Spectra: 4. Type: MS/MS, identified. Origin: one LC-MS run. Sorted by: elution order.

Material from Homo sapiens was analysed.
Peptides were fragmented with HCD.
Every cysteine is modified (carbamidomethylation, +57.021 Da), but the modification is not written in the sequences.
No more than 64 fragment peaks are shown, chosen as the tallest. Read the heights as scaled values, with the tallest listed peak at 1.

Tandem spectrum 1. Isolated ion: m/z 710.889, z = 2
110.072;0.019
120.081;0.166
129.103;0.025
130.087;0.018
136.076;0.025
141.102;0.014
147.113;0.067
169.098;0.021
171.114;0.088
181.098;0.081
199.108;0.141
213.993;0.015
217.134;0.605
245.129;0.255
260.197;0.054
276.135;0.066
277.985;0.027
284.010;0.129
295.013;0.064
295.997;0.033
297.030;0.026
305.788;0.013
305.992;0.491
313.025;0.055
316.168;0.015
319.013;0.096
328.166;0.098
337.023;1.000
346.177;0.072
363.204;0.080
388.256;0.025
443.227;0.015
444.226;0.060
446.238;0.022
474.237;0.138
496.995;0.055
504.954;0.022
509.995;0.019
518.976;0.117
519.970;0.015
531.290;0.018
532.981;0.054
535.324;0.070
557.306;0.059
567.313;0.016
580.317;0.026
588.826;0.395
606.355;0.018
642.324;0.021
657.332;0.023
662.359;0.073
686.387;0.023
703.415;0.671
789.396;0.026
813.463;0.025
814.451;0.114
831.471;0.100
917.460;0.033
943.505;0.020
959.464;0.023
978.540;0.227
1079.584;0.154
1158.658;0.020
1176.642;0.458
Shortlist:
1) PFPTFQPAFQLK	99%
PTMs: none | Bonds covered: 11 of 11 | Source protein: DDB1- and CUL4-associated factor 15 (DCAF15, Q66K64)
Peaks accounted for: 147.113 y1; 260.197 y2; 388.256 y3; 535.324 y4; 606.355 y5; 703.415 y6; 831.471 y7; 978.540 y8; 1079.584 y9; 1176.642 y10; 588.826 y10++; 662.359 y11++; 245.129 b2; 443.227 b4; 129.103 y1-H2O; 130.087 y1-NH3; 686.387 y6-NH3; 814.451 y7-NH3; 531.290 y9-H2O++; 580.317 y10-NH3++; 217.134 a2; 141.102 internal PA-CO; 169.098 internal PA; 171.114 internal PT-CO; 181.098 internal PT-H2O; 199.108 internal PT; 276.135 internal FQ; 316.168 internal PAF; 328.166 internal FPT-H2O; 346.177 internal FPT; 444.226 internal FQPA; 474.237 internal PTFQ; 557.306 internal PAFQL; 642.324 internal PTFQPA; 120.081 immonium F

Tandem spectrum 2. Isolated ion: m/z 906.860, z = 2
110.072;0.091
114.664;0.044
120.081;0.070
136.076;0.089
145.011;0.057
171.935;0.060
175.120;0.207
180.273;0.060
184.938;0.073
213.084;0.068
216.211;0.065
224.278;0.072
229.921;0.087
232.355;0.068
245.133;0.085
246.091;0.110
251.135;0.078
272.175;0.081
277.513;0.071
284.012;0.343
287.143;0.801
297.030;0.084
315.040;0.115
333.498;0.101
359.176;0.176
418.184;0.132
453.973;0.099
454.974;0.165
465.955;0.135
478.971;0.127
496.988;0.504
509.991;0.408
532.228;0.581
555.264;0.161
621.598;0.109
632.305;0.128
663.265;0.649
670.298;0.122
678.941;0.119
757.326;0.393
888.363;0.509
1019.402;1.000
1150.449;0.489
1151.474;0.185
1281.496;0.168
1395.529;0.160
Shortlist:
1) [Acetyl]-MLMNMMMMSDENHR	99%
PTMs: acetylation on the N-terminus | Bonds covered: 10 of 13 | Source protein: DDB1- and CUL4-associated factor 15 (DCAF15, Q66K64)
Peaks accounted for: 175.120 y1; 555.264 y4; 670.298 y5; 757.326 y6; 888.363 y7; 1019.402 y8; 1150.449 y9; 1281.496 y10; 1395.529 y11; 287.143 b2; 418.184 b3; 532.228 b4; 663.265 b5; 245.133 internal LM; 246.091 internal MN; 359.176 internal LMN; 110.072 immonium H

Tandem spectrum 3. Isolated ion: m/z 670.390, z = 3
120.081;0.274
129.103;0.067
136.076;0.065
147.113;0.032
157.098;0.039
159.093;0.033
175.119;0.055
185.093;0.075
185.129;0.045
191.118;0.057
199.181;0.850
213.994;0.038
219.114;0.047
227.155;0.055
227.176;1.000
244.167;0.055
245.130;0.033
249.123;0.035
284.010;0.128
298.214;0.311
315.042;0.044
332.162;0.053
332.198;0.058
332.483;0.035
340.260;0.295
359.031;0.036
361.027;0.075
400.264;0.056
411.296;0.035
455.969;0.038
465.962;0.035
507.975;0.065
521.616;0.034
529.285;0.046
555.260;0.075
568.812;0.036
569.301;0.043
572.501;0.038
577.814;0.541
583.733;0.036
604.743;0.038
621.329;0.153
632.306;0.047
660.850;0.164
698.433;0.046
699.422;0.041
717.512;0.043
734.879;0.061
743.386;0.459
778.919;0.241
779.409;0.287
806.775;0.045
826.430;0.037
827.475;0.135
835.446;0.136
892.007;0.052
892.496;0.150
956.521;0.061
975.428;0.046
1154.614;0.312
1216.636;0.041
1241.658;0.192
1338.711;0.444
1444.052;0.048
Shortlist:
1) LLLLAFPSPTEEGQLRPK	99%
PTMs: none | Bonds covered: 14 of 17 | Source protein: DDB1- and CUL4-associated factor 15 (DCAF15, Q66K64)
Peaks accounted for: 147.113 y1; 244.167 y2; 400.264 y3; 698.433 y6; 827.475 y7; 956.521 y8; 529.285 y9++; 1154.614 y10; 577.814 y10++; 1241.658 y11; 621.329 y11++; 1338.711 y12; 743.386 y13++; 778.919 y14++; 835.446 y15++; 892.007 y16++; 227.176 b2; 340.260 b3; 129.103 y1-H2O; 568.812 y10-H2O++; 569.301 y10-NH3++; 660.850 y12-H2O++; 734.879 y13-NH3++; 826.430 y15-H2O++; 199.181 a2; 157.098 internal PS-CO; 185.093 internal PS; 185.129 internal LA; 191.118 internal AF-CO; 219.114 internal AF; 245.130 internal FP; 298.214 internal LLA; 332.162 internal FPS; 332.198 internal LAF; 411.296 internal LLLA; 120.081 immonium F

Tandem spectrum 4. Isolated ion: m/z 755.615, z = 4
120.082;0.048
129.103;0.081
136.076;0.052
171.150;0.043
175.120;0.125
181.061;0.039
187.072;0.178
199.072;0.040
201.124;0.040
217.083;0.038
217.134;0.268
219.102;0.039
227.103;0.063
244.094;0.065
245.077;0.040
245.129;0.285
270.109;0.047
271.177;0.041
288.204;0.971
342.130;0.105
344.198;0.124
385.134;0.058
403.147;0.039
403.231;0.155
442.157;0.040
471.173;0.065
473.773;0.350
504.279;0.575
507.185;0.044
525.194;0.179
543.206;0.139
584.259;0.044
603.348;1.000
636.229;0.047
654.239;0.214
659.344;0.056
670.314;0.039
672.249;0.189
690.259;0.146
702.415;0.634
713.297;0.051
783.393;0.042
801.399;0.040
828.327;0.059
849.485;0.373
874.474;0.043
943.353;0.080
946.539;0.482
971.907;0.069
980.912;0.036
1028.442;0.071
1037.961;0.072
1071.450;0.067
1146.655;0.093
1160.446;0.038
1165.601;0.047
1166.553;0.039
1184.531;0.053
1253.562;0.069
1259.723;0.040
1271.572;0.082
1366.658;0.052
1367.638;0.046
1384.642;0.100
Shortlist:
1) ESGEGTEPEDELEDDKISLPFVVTDLR	99%
PTMs: none | Bonds covered: 13 of 26 | Source protein: DDB1- and CUL4-associated factor 15 (DCAF15, Q66K64)
Peaks accounted for: 175.120 y1; 288.204 y2; 403.231 y3; 504.279 y4; 603.348 y5; 702.415 y6; 849.485 y7; 946.539 y8; 473.773 y8++; 1146.655 y10; 1165.601 y20++; 217.083 b2; 403.147 b4; 690.259 b7; 980.912 b18++; 271.177 y2-NH3; 199.072 b2-H2O; 385.134 b4-H2O; 442.157 b5-H2O; 543.206 b6-H2O; 672.249 b7-H2O; 971.907 b18-H2O++; 1028.442 b19-H2O++; 187.072 internal GE; 201.124 internal IS; 217.134 internal PF-CO; 227.103 internal EP; 244.094 internal GEG; 245.077 internal ED; 245.129 internal PF; 342.130 internal PED; 344.198 internal PFV; 471.173 internal EPED; 584.259 internal PEDEL; 659.344 internal PFVVTD; 713.297 internal PEDELE; 120.082 immonium F